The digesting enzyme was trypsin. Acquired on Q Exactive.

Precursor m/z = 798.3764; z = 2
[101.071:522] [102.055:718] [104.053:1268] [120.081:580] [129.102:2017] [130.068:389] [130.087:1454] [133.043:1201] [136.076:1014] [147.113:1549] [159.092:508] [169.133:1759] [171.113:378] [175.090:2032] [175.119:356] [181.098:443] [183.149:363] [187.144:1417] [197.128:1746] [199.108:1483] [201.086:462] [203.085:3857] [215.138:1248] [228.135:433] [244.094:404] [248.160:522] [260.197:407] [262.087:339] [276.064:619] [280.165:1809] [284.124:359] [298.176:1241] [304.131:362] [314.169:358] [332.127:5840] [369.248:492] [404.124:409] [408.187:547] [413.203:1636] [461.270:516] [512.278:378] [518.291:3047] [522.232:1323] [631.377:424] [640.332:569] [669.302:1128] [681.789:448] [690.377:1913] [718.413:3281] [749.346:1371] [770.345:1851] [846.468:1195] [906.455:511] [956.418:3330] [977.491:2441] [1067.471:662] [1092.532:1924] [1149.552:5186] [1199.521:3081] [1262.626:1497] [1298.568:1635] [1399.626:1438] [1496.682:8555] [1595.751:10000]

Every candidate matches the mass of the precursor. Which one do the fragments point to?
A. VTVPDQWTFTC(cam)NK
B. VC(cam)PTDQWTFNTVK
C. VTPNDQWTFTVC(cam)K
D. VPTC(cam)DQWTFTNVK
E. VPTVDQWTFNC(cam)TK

E; VPTVDQWTFNC(cam)TK. Matching b and y ions: 9 for A, 3 for B, 4 for C, 7 for D and 15 for E.

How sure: almost certain
Fragment annotation: 101.071: Imm-Q; 120.081: Imm-F; 129.102: y1-H2O; 130.087: y1-NH3; 133.043: Imm-C(cam); 147.113: y1; 159.092: Imm-W; 169.133: a2; 197.128: b2; 248.160: y2; 280.165: b3-H2O; 298.176: b3; 408.187: y3; 413.203: int(PTVD); 512.278: b5; 522.232: y4; 640.332: b6; 669.302: y5; 770.345: y6; 956.418: y7; 1067.471: y8-NH3; 1199.521: y9; 1298.568: y10; 1399.626: y11; 1496.682: y12; 1595.751: p